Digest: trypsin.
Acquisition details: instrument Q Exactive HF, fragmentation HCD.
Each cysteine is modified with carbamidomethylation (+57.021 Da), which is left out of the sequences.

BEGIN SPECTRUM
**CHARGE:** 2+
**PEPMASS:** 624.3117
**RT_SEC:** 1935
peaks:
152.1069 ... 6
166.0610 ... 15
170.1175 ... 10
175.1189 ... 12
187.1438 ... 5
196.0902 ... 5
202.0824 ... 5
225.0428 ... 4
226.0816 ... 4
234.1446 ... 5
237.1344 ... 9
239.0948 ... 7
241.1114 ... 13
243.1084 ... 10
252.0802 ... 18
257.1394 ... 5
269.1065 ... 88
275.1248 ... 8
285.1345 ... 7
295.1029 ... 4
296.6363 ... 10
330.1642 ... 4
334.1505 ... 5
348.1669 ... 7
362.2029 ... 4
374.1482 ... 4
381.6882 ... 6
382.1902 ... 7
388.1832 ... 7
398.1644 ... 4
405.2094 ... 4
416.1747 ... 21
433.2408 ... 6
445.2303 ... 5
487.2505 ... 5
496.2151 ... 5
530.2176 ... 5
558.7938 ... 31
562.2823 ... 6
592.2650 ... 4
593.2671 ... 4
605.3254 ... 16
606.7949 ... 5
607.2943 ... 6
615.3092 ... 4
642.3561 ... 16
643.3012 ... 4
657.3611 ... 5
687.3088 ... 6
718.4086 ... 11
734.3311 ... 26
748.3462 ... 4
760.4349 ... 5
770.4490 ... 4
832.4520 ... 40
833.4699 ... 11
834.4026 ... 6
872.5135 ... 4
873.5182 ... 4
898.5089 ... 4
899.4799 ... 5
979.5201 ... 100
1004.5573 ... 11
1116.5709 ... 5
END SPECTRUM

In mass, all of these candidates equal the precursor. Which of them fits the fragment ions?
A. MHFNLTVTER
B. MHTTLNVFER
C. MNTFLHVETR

(A)

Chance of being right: 0.99
Annotation: y8+ 979.5201, b2+ 269.1065, y7+ 832.4520, y9++ 558.7938, b3+ 416.1747, y5+ 605.3254, a2+ 241.1114, y1+ 175.1189, y6+ 718.4086, a3+ 388.1832, internal-HF 285.1345, internal-HF-CO 257.1394, y4-NH3+ 487.2505, b4+ 530.2176, y9+ 1116.5709, parent-H2O++ 615.3092, b5+ 643.3012, b3-H2O+ 398.1644, y3+ 405.2094, internal-VTE 330.1642